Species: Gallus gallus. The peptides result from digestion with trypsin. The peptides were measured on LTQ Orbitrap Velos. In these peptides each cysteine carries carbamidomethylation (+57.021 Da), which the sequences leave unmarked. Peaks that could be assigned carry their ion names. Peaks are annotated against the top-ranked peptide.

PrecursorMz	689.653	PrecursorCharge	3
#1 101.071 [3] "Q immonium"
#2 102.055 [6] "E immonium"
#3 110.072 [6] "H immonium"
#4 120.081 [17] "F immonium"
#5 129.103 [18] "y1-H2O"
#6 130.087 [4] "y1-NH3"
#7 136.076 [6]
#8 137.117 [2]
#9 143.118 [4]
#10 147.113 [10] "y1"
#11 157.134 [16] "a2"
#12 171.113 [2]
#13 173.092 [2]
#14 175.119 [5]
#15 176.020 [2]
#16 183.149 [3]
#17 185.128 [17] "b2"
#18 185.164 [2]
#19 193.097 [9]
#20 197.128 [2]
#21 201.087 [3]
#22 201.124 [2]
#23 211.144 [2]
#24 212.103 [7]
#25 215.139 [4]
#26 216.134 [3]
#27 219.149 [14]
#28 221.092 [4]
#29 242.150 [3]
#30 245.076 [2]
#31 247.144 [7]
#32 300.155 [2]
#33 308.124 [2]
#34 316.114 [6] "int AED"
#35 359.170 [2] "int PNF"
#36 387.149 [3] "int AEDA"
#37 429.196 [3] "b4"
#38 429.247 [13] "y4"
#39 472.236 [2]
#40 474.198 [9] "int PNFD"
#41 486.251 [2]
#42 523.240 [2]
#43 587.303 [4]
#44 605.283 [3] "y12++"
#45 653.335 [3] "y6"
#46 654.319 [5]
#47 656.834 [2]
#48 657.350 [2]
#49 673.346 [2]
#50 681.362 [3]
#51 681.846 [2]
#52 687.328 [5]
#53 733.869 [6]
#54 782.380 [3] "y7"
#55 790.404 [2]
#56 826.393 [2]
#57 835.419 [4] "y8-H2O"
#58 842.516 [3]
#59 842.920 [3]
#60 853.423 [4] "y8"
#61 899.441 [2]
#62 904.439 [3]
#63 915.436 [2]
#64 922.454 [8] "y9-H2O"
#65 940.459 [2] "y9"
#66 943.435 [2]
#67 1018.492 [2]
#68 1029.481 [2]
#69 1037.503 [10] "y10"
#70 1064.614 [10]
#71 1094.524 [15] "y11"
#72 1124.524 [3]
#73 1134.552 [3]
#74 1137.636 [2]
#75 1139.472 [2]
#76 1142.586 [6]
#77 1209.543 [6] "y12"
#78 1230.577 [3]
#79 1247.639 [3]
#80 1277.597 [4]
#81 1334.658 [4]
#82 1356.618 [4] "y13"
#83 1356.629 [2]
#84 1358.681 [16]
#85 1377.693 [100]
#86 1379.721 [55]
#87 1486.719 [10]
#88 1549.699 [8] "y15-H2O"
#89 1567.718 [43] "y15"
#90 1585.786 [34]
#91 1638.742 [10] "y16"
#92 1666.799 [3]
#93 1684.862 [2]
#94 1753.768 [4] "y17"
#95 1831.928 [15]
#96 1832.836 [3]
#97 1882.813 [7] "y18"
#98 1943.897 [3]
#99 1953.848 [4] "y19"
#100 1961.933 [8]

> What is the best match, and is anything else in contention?
  LAEDAPNFDGPSAESHPGQK: secure